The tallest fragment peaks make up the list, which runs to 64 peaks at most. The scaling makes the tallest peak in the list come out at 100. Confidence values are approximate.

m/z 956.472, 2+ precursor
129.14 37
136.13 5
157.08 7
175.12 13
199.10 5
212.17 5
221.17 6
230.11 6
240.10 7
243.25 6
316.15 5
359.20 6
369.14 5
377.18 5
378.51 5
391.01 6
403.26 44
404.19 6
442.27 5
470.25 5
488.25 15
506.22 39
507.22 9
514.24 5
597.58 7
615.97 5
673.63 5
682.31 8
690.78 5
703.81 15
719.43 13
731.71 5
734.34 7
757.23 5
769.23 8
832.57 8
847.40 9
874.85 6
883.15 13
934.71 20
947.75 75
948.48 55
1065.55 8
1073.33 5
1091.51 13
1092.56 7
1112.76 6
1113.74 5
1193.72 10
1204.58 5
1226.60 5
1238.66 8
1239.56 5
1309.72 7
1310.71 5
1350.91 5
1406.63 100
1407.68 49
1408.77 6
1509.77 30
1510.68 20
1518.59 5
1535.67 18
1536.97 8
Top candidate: FTKEPAFEDITLESER
Assignment confidence: 99%
Molecular formula: C85H130N20O30; Intensity explained: 53%; Neutral mass: 1910.929 Da
Fragment matches: 157.08 y1-H2O+, 175.12 y1+, 221.17 a2+, 359.20 b3-H2O+, 377.18 b3+, 488.25 b4-H2O+, 506.22 b4+, 507.22 b4+ M+1, 703.81 y12++, 734.34 y6+, 832.57 y14++, 847.40 y7+, 883.15 y15++, 947.75 prec-H2O++, 1065.55 b9+, 1091.51 y9+, 1092.56 y9+ M+1, 1238.66 y10+, 1239.56 y10+ M+1, 1309.72 y11+, 1310.71 y11+ M+1, 1406.63 y12+, 1407.68 y12+ M+1, 1518.59 y13-NH3+, 1535.67 y13+

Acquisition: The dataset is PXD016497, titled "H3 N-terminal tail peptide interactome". Species: Xenopus laevis. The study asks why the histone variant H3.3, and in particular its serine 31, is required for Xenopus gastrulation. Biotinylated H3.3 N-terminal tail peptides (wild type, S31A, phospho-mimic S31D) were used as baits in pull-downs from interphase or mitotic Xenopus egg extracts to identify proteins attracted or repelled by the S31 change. Sample conditions: material: egg extract; extract: biotinylated H3.3 N-terminal tail peptide pull-down, streptavidin beads. Cleaved with trypsin. Instrument: Orbitrap Fusion (fragmentation by HCD). MS2 resolution: low (0.5 m/z tolerance).